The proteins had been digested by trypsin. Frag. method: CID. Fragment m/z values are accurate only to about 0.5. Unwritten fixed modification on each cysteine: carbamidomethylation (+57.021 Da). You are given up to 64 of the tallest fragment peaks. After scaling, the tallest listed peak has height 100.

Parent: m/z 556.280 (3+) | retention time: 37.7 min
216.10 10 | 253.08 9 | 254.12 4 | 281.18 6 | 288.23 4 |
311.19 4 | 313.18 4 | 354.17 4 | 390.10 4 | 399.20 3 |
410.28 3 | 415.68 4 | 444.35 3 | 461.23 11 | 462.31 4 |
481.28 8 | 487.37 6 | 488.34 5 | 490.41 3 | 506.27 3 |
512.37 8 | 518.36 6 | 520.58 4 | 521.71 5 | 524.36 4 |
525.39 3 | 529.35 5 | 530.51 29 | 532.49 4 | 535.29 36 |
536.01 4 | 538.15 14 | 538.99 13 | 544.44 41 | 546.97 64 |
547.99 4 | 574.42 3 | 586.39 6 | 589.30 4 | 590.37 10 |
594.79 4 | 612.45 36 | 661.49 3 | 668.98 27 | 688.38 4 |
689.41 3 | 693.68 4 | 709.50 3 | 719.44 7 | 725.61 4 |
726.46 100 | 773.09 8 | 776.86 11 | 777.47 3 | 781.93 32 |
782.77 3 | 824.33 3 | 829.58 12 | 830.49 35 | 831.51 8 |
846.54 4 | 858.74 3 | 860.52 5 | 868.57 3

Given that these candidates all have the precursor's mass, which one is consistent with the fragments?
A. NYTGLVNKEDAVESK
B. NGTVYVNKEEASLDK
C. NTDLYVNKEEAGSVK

Option C: NTDLYVNKEEAGSVK.

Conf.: 99%
Ion assignments:
y13 2+ 726.46
y11 2+ 612.45
y12 2+ 668.98
y14 2+ 776.86
y5 461.23
y6 590.37
b2 216.10
y9 2+ 481.28
y7 719.44
y5 isotope 462.31
b6-H2O 688.38
b3-H2O 313.18
b5-H2O 589.30